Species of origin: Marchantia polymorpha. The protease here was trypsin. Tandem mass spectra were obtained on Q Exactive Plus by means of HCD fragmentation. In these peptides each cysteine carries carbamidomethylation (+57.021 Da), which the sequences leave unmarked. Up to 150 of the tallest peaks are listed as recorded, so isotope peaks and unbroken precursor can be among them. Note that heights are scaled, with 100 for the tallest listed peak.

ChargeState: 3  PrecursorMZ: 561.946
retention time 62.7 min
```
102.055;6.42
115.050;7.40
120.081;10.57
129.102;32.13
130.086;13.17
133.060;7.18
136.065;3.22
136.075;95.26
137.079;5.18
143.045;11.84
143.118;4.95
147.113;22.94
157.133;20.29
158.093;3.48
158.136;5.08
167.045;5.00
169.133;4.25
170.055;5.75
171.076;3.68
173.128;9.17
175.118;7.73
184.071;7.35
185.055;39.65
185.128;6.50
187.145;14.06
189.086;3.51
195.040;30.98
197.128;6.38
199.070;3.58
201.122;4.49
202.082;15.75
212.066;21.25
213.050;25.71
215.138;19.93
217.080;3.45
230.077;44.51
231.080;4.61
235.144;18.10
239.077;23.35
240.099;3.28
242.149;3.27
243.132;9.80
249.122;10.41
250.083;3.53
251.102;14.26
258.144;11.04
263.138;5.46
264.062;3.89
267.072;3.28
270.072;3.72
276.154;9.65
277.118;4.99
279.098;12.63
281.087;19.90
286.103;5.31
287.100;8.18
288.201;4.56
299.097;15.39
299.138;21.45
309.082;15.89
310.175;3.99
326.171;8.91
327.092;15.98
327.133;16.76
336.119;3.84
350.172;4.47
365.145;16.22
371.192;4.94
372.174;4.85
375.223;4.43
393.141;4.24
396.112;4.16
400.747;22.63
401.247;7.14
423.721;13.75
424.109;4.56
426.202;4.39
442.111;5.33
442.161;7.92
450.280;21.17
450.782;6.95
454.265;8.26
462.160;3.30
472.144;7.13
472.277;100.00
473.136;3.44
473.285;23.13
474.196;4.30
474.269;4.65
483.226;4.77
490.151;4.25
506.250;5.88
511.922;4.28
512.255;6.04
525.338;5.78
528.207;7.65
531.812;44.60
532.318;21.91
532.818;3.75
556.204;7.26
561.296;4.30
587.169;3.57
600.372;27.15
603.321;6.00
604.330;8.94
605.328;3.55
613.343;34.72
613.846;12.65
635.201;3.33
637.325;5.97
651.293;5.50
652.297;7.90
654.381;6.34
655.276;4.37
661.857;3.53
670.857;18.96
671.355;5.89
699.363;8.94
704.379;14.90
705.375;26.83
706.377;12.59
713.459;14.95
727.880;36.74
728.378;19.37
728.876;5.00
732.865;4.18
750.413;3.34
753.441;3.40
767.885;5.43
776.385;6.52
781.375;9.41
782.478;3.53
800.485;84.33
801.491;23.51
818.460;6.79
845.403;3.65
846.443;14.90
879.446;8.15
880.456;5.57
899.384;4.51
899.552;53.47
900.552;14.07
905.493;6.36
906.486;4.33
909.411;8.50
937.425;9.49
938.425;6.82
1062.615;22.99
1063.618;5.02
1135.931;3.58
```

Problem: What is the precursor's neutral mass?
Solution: (m/z − 1.00728) × 3 = 1682.816 Da.

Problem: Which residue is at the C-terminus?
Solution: Lysine (K).

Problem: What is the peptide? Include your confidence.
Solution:
1) DNGGDYYVSLKPVEK, 99%

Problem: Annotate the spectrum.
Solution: 102.06 imm(E), 115.05 internal GG, 129.10 y1-18, 130.09 y1-17, 136.08 imm(Y), 137.08 imm(Y) iso1, 147.11 y1, 169.13 internal PV-28, 173.13 internal SL-28, 197.13 internal PV, 201.12 internal SL, 202.08 a2, 212.07 b2-18, 213.05 b2-17, 230.08 b2, 231.08 b2 iso1, 235.14 internal YV-28, 251.10 internal DY-28, 258.14 y2-18, 263.14 internal YV, 270.07 b3-17, 276.15 y2, 279.10 internal DY, 287.10 b3, 299.14 internal YY-28, 326.17 internal PVE, 327.09 b4-17, 327.13 internal YY, 336.12 internal GDY, 350.17 internal YVS, 375.22 y3, 393.14 internal GGDY, 400.75 y7^2, 401.25 y7^2 iso1, 426.20 internal YYV, 442.16 internal DYY, 450.28 y8^2, 450.78 y8^2 iso1, 454.27 y4-18, 472.28 y4, 473.29 y4 iso1, 531.81 y9^2, 532.32 y9^2 iso1, 532.82 y9^2 iso2, 600.37 y5, 613.34 y10^2, 613.85 y10^2 iso1, 661.86 y11-18^2, 670.86 y11^2, 671.36 y11^2 iso1, 699.36 y12^2, 713.46 y6, 727.88 y13^2, 728.38 y13^2 iso1, 728.88 y13^2 iso2, 776.39 y14-17^2, 782.48 y7-18, 800.49 y7, 801.49 y7 iso1, 899.55 y8, 900.55 y8 iso1, 1062.62 y9, 1063.62 y9 iso1
Likely interfering peptide: LEELYGEIR (2+, m/z 561.30): 175.12 y1, 243.13 b2, 288.20 y2, 372.17 b3, 474.27 y4, 637.33 y5, 750.41 y6